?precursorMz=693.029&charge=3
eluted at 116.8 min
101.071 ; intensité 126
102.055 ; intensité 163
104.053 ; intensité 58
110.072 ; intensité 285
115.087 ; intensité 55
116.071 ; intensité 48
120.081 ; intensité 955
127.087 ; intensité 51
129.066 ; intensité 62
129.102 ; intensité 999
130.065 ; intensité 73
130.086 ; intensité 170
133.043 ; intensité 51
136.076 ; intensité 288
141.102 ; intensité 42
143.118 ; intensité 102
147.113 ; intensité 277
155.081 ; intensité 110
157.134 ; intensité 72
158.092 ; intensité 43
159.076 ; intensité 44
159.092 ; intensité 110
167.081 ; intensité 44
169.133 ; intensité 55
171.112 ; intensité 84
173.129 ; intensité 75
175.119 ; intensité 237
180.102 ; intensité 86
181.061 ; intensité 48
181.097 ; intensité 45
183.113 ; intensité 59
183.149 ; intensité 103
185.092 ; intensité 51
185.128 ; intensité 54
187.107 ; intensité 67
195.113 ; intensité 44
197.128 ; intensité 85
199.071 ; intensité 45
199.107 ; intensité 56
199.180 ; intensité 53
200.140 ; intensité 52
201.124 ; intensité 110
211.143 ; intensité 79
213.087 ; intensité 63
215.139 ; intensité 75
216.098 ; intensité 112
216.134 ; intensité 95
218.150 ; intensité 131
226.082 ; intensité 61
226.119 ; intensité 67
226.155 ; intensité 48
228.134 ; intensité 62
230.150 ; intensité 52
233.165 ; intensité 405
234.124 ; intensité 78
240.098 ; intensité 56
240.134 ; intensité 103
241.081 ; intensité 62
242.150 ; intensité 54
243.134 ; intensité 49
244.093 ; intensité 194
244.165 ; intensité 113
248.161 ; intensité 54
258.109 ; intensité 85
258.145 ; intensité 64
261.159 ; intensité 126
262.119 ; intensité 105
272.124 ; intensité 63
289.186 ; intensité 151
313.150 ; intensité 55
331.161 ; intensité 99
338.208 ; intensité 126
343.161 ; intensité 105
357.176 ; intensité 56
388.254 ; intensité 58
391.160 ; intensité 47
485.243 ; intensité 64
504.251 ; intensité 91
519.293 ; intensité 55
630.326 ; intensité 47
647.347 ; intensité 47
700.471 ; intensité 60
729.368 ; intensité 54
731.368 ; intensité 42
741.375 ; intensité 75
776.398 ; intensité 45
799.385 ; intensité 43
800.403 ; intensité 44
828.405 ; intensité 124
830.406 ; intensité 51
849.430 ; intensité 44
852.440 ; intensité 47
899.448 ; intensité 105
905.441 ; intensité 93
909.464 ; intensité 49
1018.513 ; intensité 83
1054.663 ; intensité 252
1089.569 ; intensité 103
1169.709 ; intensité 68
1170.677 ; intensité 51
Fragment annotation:
m/z 147.11: y(1)
m/z 218.15: y(2)
m/z 289.19: y(3)
m/z 388.25: y(4)
m/z 519.29: y(5)
m/z 647.35: y(6)
m/z 776.40: y(7)
m/z 905.44: y(8)
m/z 1018.51: y(9)
m/z 1089.57: y(10)
m/z 261.16: b(2)
m/z 504.25: b(4)
m/z 731.37: b(6)
m/z 129.10: y(1)-H2O
m/z 130.09: y(1)-NH3
m/z 200.14: y(2)-H2O
m/z 201.12: y(2)-NH3
m/z 630.33: y(6)-NH3
m/z 729.37: y(13)-NH3++
m/z 233.17: a(2)
m/z 242.15: VAA internal
m/z 343.16: NEV internal
m/z 357.18: EVQ internal
m/z 391.16: FNE internal
m/z 101.07: Imm-Q
m/z 102.06: Imm-E
m/z 104.05: Imm-M
m/z 120.08: Imm-F
Proposed sequence: LFNEVQEKAIEEQMVAAK
Estimated confidence: 99%
Modifications: none
Molecular formula: C91H149N23O30S
Matched intensity: 45%
Bond coverage: 13 of 17
Observed mass: 2076.065 Da

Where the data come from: The material is from Homo sapiens. Experimental condition: material: peripheral blood mononuclear cells; treatment: inflammatory stimulation plus dexamethasone; extract: nuclear proteins; method: Q Exactive LC-MS/MS. Enzymatic digestion was performed using trypsin. Fragmentation used: HCD.